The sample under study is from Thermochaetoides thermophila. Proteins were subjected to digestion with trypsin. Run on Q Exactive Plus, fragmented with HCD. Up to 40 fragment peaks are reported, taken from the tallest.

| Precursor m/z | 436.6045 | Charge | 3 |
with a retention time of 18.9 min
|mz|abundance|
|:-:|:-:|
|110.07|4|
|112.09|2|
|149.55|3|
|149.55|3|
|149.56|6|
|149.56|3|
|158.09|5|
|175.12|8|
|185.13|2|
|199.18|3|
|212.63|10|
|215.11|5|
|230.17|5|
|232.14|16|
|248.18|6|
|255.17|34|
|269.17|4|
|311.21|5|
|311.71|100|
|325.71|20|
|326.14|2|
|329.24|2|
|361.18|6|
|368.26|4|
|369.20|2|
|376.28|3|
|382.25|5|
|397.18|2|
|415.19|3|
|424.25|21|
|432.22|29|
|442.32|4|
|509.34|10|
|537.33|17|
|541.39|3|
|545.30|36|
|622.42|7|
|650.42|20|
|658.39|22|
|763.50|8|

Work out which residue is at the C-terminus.
That is arginine (R).

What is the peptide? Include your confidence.
[TMT6plex]-H[Carbamidomethyl]IILLAEGR
Assignment confidence: 90%

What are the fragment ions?
* 545.30 = y5
* 432.22 = y4
* 658.39 = y6
* 424.25 = b1
* 650.42 = b3
* 325.71 = b3^2
* 537.33 = b2
* 232.14 = y2
* 212.63 = b1^2
* 509.34 = a2
* 175.12 = y1
* 763.50 = b4
* 622.42 = a3
* 361.18 = y3
* 230.17 = cleaved tag
* 215.11 = y2-NH3
* 382.25 = b4^2
* 158.09 = y1-NH3
* 110.07 = imm H
* 269.17 = b2^2
* 415.19 = y4-NH3
* 112.09 = imm R-NH3
* 185.13 = int(LA)

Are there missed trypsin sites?
It has none.

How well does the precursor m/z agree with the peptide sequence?
Calculated m/z: 436.6047; error: -0.6 ppm.

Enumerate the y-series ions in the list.
y1, y2, y3, y4, y5 and y6.

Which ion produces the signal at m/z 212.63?
What appears at m/z 212.63 is b1^2, namely the first residue (H), charge 2+.